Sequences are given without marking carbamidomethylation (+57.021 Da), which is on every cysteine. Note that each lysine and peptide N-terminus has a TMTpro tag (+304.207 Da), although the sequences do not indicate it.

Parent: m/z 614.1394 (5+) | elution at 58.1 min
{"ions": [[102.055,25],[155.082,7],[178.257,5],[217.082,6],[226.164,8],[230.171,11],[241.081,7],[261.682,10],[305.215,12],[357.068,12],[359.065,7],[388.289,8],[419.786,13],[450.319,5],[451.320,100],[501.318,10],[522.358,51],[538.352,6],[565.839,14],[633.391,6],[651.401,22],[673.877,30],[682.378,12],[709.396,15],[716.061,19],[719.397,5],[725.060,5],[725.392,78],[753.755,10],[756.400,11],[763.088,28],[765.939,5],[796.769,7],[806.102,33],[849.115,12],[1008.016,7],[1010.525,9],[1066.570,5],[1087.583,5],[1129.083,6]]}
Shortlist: {"TKYETDAIQRTEELEEAK": "good, 90%"}
PTMs: only the fixed ones
Elemental formula: C115[13C]21H223N27[15N]6O45
Theoretical neutral mass: 3065.6702 Da
Matched intensity: 76%
Bond coverage: 12 of 17
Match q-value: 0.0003
Precursor neutral mass: 3065.661 Da
Residues the ladder does not order: T1-K2, T5-D6, Q9-E12
Assignments: 102.055: E immonium, 217.082: int TD, 226.164: y1 2+, 261.682: y2 2+, 305.215: cleaved tag, 419.786: b2 2+, 451.320: y1, 501.318: b3 2+, 522.358: y2, 565.839: b4 2+, 633.391: y3-H2O, 651.401: y3, 673.877: b6 2+, 682.378: b12 3+, 709.396: b7 2+, 725.392: b13 3+, 763.088: b14 3+, 765.939: b8 2+, 806.102: b15 3+, 849.115: b16 3+, 1087.583: b13 2+

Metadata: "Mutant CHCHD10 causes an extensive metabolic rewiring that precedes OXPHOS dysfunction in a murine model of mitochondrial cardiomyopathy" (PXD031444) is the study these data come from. Organism of origin: Mus musculus. Experimental condition: material: heart. The enzyme used for digestion was trypsin. The instrument in this experiment was Orbitrap Fusion Lumos; ions were fragmented by HCD.